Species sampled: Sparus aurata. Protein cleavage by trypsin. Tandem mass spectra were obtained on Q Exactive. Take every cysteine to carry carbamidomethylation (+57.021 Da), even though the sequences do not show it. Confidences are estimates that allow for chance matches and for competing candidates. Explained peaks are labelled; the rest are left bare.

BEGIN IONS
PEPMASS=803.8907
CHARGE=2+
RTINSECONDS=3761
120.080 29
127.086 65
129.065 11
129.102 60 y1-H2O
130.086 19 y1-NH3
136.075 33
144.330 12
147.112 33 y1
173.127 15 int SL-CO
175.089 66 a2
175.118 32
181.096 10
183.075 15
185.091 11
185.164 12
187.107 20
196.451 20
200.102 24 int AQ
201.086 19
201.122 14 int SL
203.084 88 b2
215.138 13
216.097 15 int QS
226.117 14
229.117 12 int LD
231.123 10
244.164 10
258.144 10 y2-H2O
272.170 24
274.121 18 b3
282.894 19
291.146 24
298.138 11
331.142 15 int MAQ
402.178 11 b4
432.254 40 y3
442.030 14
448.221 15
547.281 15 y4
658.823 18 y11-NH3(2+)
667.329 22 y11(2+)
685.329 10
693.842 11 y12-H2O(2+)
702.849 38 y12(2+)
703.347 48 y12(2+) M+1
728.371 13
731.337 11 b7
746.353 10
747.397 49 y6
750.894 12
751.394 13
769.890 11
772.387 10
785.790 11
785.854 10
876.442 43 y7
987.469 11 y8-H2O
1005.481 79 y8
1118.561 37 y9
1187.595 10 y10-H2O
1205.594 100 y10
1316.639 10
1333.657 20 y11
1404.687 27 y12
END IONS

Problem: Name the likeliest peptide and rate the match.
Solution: AMAQSLEESLDREK, 99%